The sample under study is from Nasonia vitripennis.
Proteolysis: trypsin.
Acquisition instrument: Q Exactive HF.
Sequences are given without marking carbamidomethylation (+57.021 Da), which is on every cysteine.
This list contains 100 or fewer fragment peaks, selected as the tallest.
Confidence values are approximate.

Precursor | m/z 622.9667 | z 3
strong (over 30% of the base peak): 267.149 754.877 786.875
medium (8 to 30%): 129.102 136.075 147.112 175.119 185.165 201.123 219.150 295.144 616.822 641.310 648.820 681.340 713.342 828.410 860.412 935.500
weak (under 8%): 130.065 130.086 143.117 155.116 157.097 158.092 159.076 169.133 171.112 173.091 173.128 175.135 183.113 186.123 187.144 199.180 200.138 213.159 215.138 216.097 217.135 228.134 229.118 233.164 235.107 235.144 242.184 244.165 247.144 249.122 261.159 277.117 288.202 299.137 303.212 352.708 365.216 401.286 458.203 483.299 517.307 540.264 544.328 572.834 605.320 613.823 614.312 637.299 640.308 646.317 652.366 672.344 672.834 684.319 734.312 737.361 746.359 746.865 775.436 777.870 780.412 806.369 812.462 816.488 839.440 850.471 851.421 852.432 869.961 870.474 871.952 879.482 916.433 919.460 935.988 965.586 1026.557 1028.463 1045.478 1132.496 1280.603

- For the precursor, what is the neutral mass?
  The expression (m/z − 1.00728) × 3 evaluates to 1865.878 Da.

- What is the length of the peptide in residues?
  Its length is 15 residues.

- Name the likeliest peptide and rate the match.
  {"FFFEGREDAM[Oxidation]GYIIR": "high"}

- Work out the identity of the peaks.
  136.075,imm(Y)
158.092,y1-NH3
175.119,y1
249.122,internal FE-CO
267.149,a2
277.117,internal FE
288.202,y2
295.144,b2
401.286,y3
616.822,y11-CH4SO^2
640.308,y11-NH3^2
648.820,y11^2
681.340,y12-CH4SO^2
713.342,y12^2
754.877,y13-CH4SO^2
777.870,y13-H2O^2
786.875,y13^2
828.410,y14-CH4SO^2
839.440,y7
860.412,y14^2

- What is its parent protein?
  Uncharacterized protein (A0A7M7Q3P4), residues 940 to 954.